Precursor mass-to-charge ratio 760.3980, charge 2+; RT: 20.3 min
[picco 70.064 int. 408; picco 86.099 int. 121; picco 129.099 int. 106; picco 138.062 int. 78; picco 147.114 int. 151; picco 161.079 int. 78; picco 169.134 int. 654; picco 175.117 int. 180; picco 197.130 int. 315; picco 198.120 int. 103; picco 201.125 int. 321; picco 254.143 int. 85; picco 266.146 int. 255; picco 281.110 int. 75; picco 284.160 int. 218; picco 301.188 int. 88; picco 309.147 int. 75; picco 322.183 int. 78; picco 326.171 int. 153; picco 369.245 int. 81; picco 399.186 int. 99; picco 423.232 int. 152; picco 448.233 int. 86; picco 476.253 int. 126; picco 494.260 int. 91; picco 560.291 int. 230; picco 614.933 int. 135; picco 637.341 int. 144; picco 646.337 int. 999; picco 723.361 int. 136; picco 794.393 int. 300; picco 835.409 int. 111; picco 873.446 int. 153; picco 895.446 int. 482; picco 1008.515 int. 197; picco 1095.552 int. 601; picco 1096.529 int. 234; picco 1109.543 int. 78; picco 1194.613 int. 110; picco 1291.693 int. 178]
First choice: DLPVSITAYHTFR
Chance of being right: 99%
Modified residues: none; Molecular formula: C70H106N18O20; Theoretical neutral mass: 1518.7831 Da; Mass error: -1.1 ppm; Bonds covered: 11 of 12; Protein's organism: Apis mellifera; Precursor neutral mass: 1518.781 Da; Cleavage: one end was not made by the enzyme
Assigned peaks: 646.337 y11(2+); 169.134 int PV-CO; 1095.552 y9; 895.446 y7; 70.064 imm. P; 201.125 a2; 197.130 int PV; 794.393 y6; 266.146 int PVS-H2O; 560.291 y4; 284.160 int PVS; 1008.515 y8; 175.117 y1; 1291.693 y11; 326.171 b3; 423.232 y3; 637.341 y11-H2O(2+); 723.361 y5; 86.099 imm. L/I; 1194.613 y10; 494.260 b5-H2O; 448.233 y7(2+); 322.183 y2

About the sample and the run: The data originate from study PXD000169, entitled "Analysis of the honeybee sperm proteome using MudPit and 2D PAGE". The biological source of the sample is Apis mellifera. Experimental condition: material: sperm; time: adult male, 2-3 weeks after emergence; method: MudPIT, strong cation exchange then C18, Agilent QTOF. Protease for the digest: trypsin.